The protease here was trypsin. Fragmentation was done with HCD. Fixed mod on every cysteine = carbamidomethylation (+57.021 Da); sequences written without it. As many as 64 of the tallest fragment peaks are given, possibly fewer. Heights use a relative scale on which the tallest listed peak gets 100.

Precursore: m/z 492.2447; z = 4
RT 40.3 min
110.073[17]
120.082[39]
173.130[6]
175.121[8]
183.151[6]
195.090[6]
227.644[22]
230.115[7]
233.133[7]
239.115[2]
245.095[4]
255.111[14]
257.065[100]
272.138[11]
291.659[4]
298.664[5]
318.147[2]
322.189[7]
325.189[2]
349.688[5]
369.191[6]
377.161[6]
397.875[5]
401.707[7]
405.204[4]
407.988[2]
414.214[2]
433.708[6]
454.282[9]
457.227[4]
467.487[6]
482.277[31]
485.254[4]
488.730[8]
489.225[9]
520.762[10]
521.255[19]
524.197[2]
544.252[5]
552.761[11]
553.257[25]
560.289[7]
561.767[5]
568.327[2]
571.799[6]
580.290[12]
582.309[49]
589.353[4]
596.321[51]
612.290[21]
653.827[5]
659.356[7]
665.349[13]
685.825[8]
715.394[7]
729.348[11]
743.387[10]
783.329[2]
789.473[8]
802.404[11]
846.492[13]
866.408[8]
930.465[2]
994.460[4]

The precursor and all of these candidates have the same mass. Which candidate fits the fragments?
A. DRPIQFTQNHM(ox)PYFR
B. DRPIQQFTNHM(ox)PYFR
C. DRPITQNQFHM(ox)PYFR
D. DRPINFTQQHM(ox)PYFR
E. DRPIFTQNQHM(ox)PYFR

Answer: D (DRPINFTQQHM(ox)PYFR). Matching b and y ions: 11 for A, 11 for B, 11 for C, 18 for D and 12 for E.

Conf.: 0.99
Assignments: b5 at 596.321, y4 at 582.309, imm. F at 120.082, b4 at 482.277, y8-17^2 at 553.257, y9^2 at 612.290, imm. H at 110.073, b2-17 at 255.111, y5-64 at 665.349, y9-64^2 at 580.290, y6-64 at 802.404, y5 at 729.348, b2 at 272.138, b6 at 743.387, a4 at 454.282, y7-17^2 at 489.225, y10^2 at 685.825, y1 at 175.121, y6 at 866.408, y2 at 322.189, a6 at 715.394, int TQ at 230.115, y6-64^2 at 401.707, b3 at 369.191, y6^2 at 433.708, b5^2 at 298.664, y10-64^2 at 653.827, y8^2 at 561.767, y4^2 at 291.659, y3 at 485.254, y7 at 994.460, y7-64 at 930.465, b7-17^2 at 414.214, int PIN at 325.189, a5 at 568.327